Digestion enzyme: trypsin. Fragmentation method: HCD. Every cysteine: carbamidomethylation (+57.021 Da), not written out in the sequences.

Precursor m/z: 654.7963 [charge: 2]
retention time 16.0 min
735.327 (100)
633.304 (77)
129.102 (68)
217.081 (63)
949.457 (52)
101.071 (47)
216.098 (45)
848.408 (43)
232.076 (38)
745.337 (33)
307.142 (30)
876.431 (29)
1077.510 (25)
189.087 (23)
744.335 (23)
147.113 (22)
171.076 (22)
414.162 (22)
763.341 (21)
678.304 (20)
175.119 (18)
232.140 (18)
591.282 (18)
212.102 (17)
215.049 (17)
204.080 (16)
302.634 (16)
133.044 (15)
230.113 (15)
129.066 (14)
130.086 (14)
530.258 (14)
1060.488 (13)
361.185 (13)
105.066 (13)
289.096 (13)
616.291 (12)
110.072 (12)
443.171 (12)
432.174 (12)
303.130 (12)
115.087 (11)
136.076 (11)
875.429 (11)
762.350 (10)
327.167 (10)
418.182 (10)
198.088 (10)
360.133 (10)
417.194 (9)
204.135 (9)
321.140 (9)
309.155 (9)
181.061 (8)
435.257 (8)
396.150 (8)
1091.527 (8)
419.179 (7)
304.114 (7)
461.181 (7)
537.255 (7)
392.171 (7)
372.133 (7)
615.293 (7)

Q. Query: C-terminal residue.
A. R, arginine.

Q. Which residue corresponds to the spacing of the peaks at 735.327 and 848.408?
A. The two peaks differ by 113.081; this matches leucine or isoleucine (L/I), residue mass 113.084.

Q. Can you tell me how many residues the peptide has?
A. Residues: 12.

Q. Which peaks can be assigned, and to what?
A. [(175.119, "y1"), (232.140, "y2"), (361.185, "y3"), (678.304, "y6"), (735.327, "y7"), (848.408, "y8"), (949.457, "y9"), (1077.510, "y10"), (232.076, "b2"), (360.133, "b3"), (461.181, "b4"), (1060.488, "y10-NH3"), (530.258, "y10-H2O++"), (443.171, "b4-H2O"), (204.080, "a2"), (101.071, "Q immonium"), (133.044, "C(cam) immonium")]

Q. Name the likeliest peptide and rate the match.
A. ACQTLGSTEEGR
Posterior probability: 0.99
Alternatives: -
Likely interfering peptide: TDSQIEPTQCK (2+, m/z 653.80): y1 147.113, b2 217.081, b3 304.114, y2 307.142, b4 432.174, y5 633.304, y6 762.350, y7 875.429